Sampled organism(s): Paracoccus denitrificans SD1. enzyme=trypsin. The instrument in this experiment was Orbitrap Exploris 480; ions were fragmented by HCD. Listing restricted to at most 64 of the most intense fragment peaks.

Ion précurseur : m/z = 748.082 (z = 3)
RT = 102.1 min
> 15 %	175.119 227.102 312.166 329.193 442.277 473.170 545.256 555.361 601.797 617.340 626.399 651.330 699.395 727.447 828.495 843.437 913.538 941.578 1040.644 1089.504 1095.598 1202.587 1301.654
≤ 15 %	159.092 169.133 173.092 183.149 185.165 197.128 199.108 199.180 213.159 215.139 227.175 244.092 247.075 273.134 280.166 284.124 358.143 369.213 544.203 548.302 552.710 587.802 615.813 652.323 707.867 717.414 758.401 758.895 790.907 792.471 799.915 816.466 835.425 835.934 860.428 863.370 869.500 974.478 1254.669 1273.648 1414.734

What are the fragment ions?
175.12 (y1 +R); 329.19 (y3 +PG); 442.28 (y4 +I); 555.36 (y5 +L); 626.40 (y6 +A); 727.45 (y7 +T); 828.50 (y8 +T); 941.58 (y9 +I); 1040.64 (y10 +V); 617.34 (b5); 843.44 (b7 +PE); 974.48 (b8 +M); 1089.50 (b9 +D); 545.26 (b9²⁺); 1202.59 (b10 +I); 601.80 (b10²⁺); 1301.65 (b11 +V); 651.33 (b11²⁺); 1414.73 (b12 +I); 707.87 (b12²⁺); 758.40 (b13²⁺ +T); 312.17 (y3-NH3); 799.92 (b14-H2O²⁺); 835.93 (b15-NH3²⁺); 173.09 (internal TA); 185.17 (internal IV-CO); 197.13 (internal IT-H2O); 199.11 (internal PE-CO); 199.18 (internal LI-CO); 213.16 (internal IV); 215.14 (internal IT); 227.10 (internal PE); 227.18 (internal LI); 247.08 (internal MD); 358.14 (internal PEM); 473.17 (internal PEMD)

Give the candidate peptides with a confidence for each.
- FRELAPEMDIVITTALIPGR - 0.99
Looks chimeric with: NWAAYGAEVALPEGLPLWQR (3+), giving 699.40 (y5); 863.37 (b8); 869.50 (y7); 1095.60 (y9)